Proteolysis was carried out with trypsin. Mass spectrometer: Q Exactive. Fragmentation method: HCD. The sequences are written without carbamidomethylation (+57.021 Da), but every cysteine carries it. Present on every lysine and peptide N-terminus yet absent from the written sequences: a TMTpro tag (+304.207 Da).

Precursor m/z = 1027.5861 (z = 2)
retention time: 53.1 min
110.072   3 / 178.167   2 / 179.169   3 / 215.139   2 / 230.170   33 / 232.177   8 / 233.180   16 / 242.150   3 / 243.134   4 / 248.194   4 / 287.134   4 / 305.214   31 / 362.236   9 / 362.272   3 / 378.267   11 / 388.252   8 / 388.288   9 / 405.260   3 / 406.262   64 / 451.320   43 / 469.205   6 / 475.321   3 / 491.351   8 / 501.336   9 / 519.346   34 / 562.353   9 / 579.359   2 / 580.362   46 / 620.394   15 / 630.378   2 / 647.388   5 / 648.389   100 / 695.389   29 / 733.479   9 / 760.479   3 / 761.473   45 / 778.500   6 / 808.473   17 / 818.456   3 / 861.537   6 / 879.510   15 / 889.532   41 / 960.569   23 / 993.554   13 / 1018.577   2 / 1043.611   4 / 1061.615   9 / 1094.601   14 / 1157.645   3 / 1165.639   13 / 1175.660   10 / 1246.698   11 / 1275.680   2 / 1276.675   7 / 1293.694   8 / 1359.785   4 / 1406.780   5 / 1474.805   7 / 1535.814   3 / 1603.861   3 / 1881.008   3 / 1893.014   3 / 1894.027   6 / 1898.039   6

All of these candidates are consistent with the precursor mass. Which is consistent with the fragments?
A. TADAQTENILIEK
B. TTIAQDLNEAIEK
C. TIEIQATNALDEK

Option C, TIEIQATNALDEK. Looking at matched b and y ions, we get 5 for A, 6 for B and 23 for C.

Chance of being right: 99%
Peak labels: 648.389 = b3 | 406.262 = b1 | 580.362 = y2 | 761.473 = b4 | 451.320 = y1 | 889.532 = b5 | 519.346 = b2 | 305.214 = cleaved tag | 695.389 = y3 | 960.569 = b6 | 808.473 = y4 | 620.394 = a3 | 879.510 = y5 | 1094.601 = y7 | 993.554 = y6 | 1165.639 = y8 | 378.267 = a1 | 1246.698 = b9 | 1175.660 = b8 | 1061.615 = b7 | 562.353 = y2-H2O | 733.479 = a4 | 501.336 = b2-H2O | 491.351 = a2 | 1293.694 = y9 | 1276.675 = y9-NH3 | 1474.805 = b11 | 861.537 = a5 | 1406.780 = y10 | 287.134 = ATN internal | 1043.611 = b7-H2O | 243.134 = IE internal | 1359.785 = b10 | 242.150 = IQ internal | 1603.861 = b12 | 1535.814 = y11 | 1157.645 = b8-H2O | 630.378 = b3-H2O | 215.139 = IE-CO internal | 1275.680 = y9-H2O | 1018.577 = precursor-H2O²⁺